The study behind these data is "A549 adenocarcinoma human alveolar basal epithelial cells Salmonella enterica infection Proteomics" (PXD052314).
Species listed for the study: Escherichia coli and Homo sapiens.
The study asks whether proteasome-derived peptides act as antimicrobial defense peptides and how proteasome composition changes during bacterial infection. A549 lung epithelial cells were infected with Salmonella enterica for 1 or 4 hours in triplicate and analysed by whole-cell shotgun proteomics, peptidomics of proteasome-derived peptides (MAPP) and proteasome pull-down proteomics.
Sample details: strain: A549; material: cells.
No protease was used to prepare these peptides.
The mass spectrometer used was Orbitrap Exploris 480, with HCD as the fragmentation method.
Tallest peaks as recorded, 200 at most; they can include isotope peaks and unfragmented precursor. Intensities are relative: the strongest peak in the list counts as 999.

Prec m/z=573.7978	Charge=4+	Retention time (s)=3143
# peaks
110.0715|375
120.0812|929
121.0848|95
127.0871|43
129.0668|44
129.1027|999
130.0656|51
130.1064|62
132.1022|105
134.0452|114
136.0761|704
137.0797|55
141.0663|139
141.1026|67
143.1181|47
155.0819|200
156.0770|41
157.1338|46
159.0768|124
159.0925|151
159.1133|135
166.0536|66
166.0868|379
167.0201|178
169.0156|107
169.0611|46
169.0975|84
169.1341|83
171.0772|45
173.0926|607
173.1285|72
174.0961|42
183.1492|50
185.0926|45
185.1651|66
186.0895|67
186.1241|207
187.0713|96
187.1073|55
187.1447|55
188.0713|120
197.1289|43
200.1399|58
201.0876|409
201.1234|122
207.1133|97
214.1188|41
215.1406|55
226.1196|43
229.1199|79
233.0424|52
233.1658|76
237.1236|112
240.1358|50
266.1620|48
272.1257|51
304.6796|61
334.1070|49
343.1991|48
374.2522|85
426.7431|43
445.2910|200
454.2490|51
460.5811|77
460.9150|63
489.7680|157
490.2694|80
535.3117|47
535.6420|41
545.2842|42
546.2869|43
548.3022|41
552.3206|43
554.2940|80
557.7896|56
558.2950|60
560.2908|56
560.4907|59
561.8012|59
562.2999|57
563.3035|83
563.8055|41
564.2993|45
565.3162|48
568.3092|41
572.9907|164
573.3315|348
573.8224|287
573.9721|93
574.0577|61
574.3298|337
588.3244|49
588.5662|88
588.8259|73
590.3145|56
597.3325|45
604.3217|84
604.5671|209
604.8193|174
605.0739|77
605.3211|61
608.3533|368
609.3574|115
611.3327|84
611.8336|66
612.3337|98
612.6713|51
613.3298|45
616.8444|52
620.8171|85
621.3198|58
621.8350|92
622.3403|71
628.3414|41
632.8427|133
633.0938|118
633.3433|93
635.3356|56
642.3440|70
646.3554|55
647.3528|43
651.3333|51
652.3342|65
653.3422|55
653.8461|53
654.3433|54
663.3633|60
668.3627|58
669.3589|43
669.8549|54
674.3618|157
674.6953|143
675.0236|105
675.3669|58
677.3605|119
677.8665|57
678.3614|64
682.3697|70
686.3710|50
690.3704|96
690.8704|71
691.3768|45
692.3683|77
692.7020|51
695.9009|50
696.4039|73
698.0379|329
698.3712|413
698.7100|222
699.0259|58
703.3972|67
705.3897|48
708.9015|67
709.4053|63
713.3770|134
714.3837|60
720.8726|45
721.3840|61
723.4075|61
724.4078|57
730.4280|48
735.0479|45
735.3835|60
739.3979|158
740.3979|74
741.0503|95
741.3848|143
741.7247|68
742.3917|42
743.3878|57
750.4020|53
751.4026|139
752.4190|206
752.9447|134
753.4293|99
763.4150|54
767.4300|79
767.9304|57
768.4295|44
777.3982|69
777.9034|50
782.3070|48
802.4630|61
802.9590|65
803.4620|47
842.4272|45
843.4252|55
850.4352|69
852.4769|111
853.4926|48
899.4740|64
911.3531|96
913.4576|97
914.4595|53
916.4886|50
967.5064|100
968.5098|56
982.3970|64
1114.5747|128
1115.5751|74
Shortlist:
- AEAWARLDHKFDLMYAKRA (confident, 99%)
Theoretical neutral mass: 2291.1633 Da
Error: -0.5 ppm
Matched intensity: 39%
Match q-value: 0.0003
Order taken from the database: A5-D8, K17-R18
Ion assignments: 374.2522 y3, 445.2910 y4, 608.3533 y5, 304.6796 y5^2, 739.3979 y6, 852.4769 y7, 426.7431 y7^2, 967.5064 y8, 1114.5747 y9, 557.7896 y9^2, 621.8350 y10^2, 690.3704 y11^2, 460.5811 y11^3, 612.3337 y15^3, 674.3618 y16^3, 698.0379 y17^3, 741.0503 y18^3, 201.0876 b2, 272.1257 b3, 913.4576 b8, 777.3982 b13^2, 735.0479 b18^3, 173.0926 a2, 200.1399 int. AK, 201.1234 int. LD-CO, 229.1199 int. LD, 266.1620 int. HK, 110.0715 imm H, 120.0812 imm F, 136.0761 imm Y, 159.0925 imm W, 121.0848 imm F M+1, 137.0797 imm Y M+1, 174.0961 a2 M+1, 460.9150 y11^3 M+1, 558.2950 y9^2 M+1, 609.3574 y5 M+1, 612.6713 y15^3 M+1, 622.3403 y10^2 M+1, 674.6953 y16^3 M+1, 675.0236 y16^3 M+2, 690.8704 y11^2 M+1, 691.3768 y11^2 M+2, 698.3712 y17^3 M+1, 698.7100 y17^3 M+2, 735.3835 b18^3 M+1, 740.3979 y6 M+1, 741.3848 y18^3 M+1, 741.7247 y18^3 M+2, 777.9034 b13^2 M+1, 914.4595 b8 M+1, 968.5098 y8 M+1, 1115.5751 y9 M+1